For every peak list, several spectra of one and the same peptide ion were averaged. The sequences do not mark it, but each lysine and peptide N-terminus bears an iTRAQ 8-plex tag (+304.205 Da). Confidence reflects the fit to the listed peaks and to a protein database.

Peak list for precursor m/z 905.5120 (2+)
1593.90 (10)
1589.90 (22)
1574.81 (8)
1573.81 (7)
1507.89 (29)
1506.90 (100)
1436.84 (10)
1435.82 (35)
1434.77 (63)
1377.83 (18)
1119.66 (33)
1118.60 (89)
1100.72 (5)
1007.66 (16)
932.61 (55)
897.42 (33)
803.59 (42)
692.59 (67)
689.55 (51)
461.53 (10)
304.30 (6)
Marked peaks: y4 692.59 | y7 +EGE 1007.66 | y11 1434.77 | b4 689.55 | b5 +N 803.59 | b6 +E 932.61 | b8 +GE 1118.60 | b8-H2O 1100.72 | a2 461.53 | precursor-NH3++ 897.42 | b8 isotope 1119.66 | y11 isotope 1435.82
First choice: ALAENEGEGLAK
Conf.: tentative, 60%
Other candidates: ALAENEGEGIAK (speculative, 30%)
Mass alone cannot separate the I and L versions.

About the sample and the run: The sample was taken from Arabidopsis thaliana. Peptides were fragmented with CID. Fragment tolerance: 0.5 m/z.